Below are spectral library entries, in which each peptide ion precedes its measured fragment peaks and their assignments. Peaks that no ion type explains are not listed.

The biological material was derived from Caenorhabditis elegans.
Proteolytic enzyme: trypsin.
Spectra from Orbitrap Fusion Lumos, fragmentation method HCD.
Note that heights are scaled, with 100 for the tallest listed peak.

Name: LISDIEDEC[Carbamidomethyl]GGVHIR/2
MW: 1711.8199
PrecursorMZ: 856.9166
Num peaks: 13
158.09 18 y1-17
175.12 25 y1
199.18 90 a2
227.18 37 b2
316.15 45 internal ISD
429.24 50 b4
798.41 27 y7
927.45 64 y8
1042.48 77 y9
1171.52 73 y10
1284.61 48 y11
1486.66 61 y13
1487.67 100 y13 13C
Match probability: 99%

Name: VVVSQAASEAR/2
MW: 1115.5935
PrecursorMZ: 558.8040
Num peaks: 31
171.15 46 a2
175.12 4 y1
187.11 5 internal VS
199.14 62 b2
216.10 4 internal SQ
230.12 2 internal AAS
246.16 8 y2
286.18 2 internal VVS
287.14 2 internal SQA
297.16 3 internal VSQ-18
298.21 8 b3
315.17 2 internal VSQ
357.68 5 y7-18(2+)
358.18 4 y3-17
366.68 2 y7(2+)
375.20 2 y3
385.25 2 b4
410.20 3 y8(2+)
414.23 3 internal VVSQ
450.73 2 y9-18(2+)
462.23 11 y4
533.27 25 y5
604.31 44 y6
715.34 6 y7-17
732.37 26 y7
801.38 4 y8-18
802.38 5 y8-17
819.40 87 y8
901.44 5 y9-17
918.47 100 y9
1017.53 5 y10
Match probability: 99%

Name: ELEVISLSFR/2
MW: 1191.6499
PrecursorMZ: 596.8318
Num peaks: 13
120.08 22 F immonium
175.12 33 y1
215.14 66 a2
225.12 25 b2-18
243.14 35 b2
354.17 25 b3-18
372.18 20 b3
409.22 14 y3
522.31 28 y4
609.34 100 y5
722.42 97 y6
821.49 61 y7
950.54 54 y8
Match probability: 99%